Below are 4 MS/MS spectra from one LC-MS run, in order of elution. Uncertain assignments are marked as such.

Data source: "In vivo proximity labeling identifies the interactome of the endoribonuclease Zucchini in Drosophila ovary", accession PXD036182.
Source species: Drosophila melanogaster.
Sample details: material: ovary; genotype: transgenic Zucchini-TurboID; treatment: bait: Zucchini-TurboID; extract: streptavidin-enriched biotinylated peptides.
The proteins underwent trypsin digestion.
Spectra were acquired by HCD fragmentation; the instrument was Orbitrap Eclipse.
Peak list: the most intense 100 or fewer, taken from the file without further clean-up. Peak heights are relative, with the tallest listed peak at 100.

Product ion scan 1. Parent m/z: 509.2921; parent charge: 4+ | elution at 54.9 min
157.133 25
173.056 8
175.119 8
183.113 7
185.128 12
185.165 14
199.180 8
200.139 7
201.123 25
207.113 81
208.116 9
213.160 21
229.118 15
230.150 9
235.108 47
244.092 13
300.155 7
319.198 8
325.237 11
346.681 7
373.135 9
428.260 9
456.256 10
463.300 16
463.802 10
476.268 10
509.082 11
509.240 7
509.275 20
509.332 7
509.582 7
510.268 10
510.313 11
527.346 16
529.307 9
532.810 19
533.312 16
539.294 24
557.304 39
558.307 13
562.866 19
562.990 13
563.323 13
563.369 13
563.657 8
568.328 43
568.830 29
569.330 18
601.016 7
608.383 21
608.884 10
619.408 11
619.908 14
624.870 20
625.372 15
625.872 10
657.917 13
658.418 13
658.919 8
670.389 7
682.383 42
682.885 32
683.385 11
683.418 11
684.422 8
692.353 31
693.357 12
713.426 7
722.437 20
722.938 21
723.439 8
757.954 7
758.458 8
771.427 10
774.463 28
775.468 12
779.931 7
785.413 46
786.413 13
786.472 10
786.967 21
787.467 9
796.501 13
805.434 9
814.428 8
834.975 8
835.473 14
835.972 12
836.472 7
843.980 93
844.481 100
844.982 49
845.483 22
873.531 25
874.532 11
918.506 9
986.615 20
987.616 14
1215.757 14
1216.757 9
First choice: YALN[Deamidated]GAEVTKIVMQRLVK
Confidence: high, 90%
Precursor mass error: +2.4 ppm; Matched intensity: 45%
Marked peaks:
m/z 207.113: a2
m/z 208.116: a2 M+1
m/z 235.108: b2
m/z 244.092: internal-N[Deamidated]GA
m/z 300.155: internal-ALN[Deamidated]
m/z 373.135: internal-N[Deamidated]GAE
m/z 562.990: y15³⁺
m/z 563.323: y15³⁺ M+1
m/z 563.657: y15³⁺ M+2
m/z 608.383: y10²⁺
m/z 608.884: y10²⁺ M+1
m/z 657.917: y11²⁺
m/z 658.418: y11²⁺ M+1
m/z 658.919: y11²⁺ M+2
m/z 713.426: y12-H2O²⁺
m/z 722.437: y12²⁺
m/z 722.938: y12²⁺ M+1
m/z 723.439: y12²⁺ M+2
m/z 757.954: y13²⁺
m/z 758.458: y13²⁺ M+1
m/z 774.463: y6
m/z 775.468: y6 M+1
m/z 786.472: y14²⁺
m/z 834.975: y15-H2O²⁺
m/z 835.473: y15-NH3²⁺
m/z 835.972: y15-NH3²⁺ M+1
m/z 836.472: y15-NH3²⁺ M+2
m/z 843.980: y15²⁺
m/z 844.481: y15²⁺ M+1
m/z 844.982: y15²⁺ M+2
m/z 845.483: y15²⁺ M+3
m/z 873.531: y7
m/z 874.532: y7 M+1
m/z 986.615: y8
m/z 987.616: y8 M+1
m/z 1215.757: y10
m/z 1216.757: y10 M+1

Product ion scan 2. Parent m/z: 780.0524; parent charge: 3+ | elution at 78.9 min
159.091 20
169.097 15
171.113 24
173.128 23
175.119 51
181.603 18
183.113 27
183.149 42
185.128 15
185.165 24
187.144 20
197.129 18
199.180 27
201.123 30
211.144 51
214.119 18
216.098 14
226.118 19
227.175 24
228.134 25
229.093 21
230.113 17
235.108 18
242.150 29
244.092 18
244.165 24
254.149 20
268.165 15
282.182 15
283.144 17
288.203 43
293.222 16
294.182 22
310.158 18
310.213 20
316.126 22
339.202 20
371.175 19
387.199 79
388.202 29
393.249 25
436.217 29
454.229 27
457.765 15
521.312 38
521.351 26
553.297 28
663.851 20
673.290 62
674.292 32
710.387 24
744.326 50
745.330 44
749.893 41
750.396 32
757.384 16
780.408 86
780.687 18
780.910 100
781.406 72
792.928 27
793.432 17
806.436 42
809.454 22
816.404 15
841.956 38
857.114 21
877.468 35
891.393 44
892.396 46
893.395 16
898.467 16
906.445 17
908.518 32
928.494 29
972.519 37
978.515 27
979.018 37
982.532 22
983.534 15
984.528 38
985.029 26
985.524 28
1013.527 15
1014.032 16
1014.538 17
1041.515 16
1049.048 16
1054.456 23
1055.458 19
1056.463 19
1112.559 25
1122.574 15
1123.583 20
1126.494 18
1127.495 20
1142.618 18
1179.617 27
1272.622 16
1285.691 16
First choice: VTQPIC[Carbamidomethyl]LIGVMAYFAGNDPDR with an M+1 precursor
Confidence: high, 90%
Matched intensity: 26%; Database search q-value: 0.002
Marked peaks:
m/z 173.128: a2
m/z 175.119: y1
m/z 183.113: b2-H2O
m/z 201.123: b2
m/z 339.202: internal-QPI
m/z 371.175: internal-PIC[Carbamidomethyl]
m/z 387.199: y3
m/z 388.202: y3 M+1
m/z 521.312: b5-H2O
m/z 673.290: y6
m/z 674.292: y6 M+1
m/z 744.326: y7
m/z 745.330: y7 M+1
m/z 891.393: y8
m/z 892.396: y8 M+1
m/z 893.395: y8 M+2
m/z 982.532: b9
m/z 983.534: b9 M+1
m/z 1054.456: y9
m/z 1055.458: y9 M+1
m/z 1056.463: y9 M+2

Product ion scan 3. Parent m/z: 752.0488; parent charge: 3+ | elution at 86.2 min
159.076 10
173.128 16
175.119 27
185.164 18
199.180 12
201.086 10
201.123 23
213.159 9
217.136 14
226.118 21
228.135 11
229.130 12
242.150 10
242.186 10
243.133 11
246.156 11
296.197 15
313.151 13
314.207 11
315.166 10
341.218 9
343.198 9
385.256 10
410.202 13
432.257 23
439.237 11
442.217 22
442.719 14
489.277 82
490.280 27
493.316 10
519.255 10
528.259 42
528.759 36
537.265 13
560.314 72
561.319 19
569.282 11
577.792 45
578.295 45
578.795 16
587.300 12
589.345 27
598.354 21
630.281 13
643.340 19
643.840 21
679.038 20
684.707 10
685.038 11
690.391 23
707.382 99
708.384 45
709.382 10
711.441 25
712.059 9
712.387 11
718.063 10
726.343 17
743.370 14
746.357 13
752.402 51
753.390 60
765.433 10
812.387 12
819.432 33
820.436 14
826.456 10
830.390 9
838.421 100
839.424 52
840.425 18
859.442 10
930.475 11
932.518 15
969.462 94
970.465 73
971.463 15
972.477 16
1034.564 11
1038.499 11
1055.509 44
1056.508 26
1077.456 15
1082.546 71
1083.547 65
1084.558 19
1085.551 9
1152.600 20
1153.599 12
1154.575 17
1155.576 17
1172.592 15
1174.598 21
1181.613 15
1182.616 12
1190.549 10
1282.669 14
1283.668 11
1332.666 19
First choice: QAGSTGQLSAATVIMMFAGSVAR
Confidence: very high, 99%
Precursor mass error: -0.0 ppm; Matched intensity: 57%; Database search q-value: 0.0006; Peptide ends: one end was not made by the enzyme
Marked peaks:
m/z 159.076: internal-TG
m/z 173.128: internal-LS-CO
m/z 175.119: y1
m/z 185.164: internal-VI-CO
m/z 201.123: internal-LS
m/z 213.159: internal-VI
m/z 229.130: a3
m/z 242.150: internal-QL
m/z 246.156: y2
m/z 296.197: internal-TVI-H2O
m/z 314.207: internal-TVI
m/z 315.166: internal-AGSV
m/z 343.198: internal-LSAA
m/z 432.257: y4
m/z 489.277: y5
m/z 490.280: y5 M+1
m/z 560.314: y6
m/z 561.319: y6 M+1
m/z 630.281: b7
m/z 707.382: y7
m/z 708.384: y7 M+1
m/z 709.382: y7 M+2
m/z 726.343: b8-NH3
m/z 743.370: b8
m/z 812.387: b9-H2O
m/z 830.390: b9
m/z 838.421: y8
m/z 839.424: y8 M+1
m/z 840.425: y8 M+2
m/z 969.462: y9
m/z 970.465: y9 M+1
m/z 971.463: y9 M+2
m/z 972.477: b11
m/z 1055.509: b12-H2O
m/z 1056.508: b12-H2O M+1
m/z 1082.546: y10
m/z 1083.547: y10 M+1
m/z 1084.558: y10 M+2
m/z 1154.575: b13-H2O
m/z 1155.576: b13-H2O M+1
m/z 1172.592: b13
m/z 1181.613: y11
m/z 1182.616: y11 M+1
m/z 1282.669: y12
m/z 1283.668: y12 M+1

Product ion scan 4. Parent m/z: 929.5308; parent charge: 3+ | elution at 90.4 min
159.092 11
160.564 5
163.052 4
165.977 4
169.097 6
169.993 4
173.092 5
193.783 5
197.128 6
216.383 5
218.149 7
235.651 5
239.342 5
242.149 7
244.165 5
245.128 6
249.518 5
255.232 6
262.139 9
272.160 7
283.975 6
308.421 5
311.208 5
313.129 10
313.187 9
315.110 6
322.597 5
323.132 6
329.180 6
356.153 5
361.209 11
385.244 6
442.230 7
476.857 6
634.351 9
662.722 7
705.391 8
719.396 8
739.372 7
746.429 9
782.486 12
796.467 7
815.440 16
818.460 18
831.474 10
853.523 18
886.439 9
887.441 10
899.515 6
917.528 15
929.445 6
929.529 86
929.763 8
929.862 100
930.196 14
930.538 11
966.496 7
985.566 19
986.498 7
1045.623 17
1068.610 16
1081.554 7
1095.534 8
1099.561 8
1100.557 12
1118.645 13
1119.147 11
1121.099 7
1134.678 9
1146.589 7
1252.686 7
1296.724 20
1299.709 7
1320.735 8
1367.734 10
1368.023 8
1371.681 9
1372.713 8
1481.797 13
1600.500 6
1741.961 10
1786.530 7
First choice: [Carbamidomethyl]-TLLARAVASQLDANFLKVVSSAIVDK
Confidence: very low, 30%
Marked peaks:
m/z 242.149: internal-AVA
m/z 244.165: a2
m/z 262.139: y2
m/z 272.160: b2
m/z 329.180: internal-SQL
m/z 361.209: y3
m/z 385.244: b3
m/z 719.396: y7
m/z 782.486: b7
m/z 818.460: y8
m/z 853.523: b8
m/z 899.515: y9-H2O
m/z 917.528: y9
m/z 929.529: p³⁺
m/z 929.862: p³⁺ M+1
m/z 930.196: p³⁺ M+2
m/z 930.538: p³⁺ M+3
m/z 1045.623: y10
m/z 1068.610: b10
m/z 1296.724: b12
m/z 1320.735: b25²⁺
m/z 1481.797: b14
m/z 1741.961: b16